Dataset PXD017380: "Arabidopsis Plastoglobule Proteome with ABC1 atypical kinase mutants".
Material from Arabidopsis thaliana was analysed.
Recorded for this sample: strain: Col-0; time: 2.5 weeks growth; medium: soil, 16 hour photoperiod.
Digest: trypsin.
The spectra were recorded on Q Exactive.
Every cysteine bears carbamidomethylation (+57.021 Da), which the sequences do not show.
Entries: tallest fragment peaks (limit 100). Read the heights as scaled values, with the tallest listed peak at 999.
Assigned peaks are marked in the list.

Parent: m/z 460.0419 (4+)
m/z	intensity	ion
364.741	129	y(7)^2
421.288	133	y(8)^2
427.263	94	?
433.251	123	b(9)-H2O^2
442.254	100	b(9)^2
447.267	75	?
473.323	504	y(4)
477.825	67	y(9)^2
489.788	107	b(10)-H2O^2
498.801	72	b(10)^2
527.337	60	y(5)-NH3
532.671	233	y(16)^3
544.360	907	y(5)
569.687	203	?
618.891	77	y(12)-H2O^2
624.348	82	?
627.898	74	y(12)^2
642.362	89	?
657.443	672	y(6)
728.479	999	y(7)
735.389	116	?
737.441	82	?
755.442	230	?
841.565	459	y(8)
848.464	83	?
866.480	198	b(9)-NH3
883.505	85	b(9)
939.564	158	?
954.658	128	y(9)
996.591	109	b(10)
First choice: LQGGKVQATLLALAGLKR, 90%
Mods: none
Formula: C82H149N25O22
Share of listed intensity explained: 81%
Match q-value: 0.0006
Measured neutral mass: 1836.138 Da